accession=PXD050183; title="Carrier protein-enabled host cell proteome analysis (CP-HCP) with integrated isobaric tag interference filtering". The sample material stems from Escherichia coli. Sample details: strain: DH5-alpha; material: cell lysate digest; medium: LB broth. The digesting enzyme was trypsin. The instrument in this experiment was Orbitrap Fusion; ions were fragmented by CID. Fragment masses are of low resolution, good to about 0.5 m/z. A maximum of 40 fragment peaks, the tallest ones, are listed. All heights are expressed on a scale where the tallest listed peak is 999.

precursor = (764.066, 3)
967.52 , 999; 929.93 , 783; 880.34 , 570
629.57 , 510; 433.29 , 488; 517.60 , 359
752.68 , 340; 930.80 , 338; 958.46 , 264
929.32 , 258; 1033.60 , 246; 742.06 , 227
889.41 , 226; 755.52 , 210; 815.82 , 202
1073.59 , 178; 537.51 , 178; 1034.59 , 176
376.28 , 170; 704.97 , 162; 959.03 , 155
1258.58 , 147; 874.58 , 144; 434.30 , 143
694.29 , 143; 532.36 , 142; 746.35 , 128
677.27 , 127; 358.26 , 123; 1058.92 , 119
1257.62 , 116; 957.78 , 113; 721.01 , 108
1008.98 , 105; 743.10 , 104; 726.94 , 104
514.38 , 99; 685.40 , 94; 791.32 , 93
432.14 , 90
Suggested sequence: (+229.16)-FGIDMNTDYTLEEVGK(+229.16) (prob. 90%)
PTMs: a TMT 6/10/11-plex tag on the N-terminus and a TMT 6/10/11-plex tag on K16; Molecular formula: C96[13C]8H162N20[15N]2O33S; Calculated monoisotopic mass: 2289.1604 Da; Intensity explained: 36%; Precursor neutral mass: 2289.176 Da; Residues whose order the peaks leave open: F1-T10, L11-E12
Identified fragments: 376.28 [y1]; 433.29 [y2]; 532.36 [y3]; 694.29 [b10++]; 815.82 [b12++]; 880.34 [b13++]; 929.93 [b14++]; 358.26 [y1-H2O]; 514.38 [y3-H2O]; 889.41 [b6-H2O]; 685.40 [b10-H2O++]; 742.06 [b11-H2O++]; 957.78 [y15++ or b15++]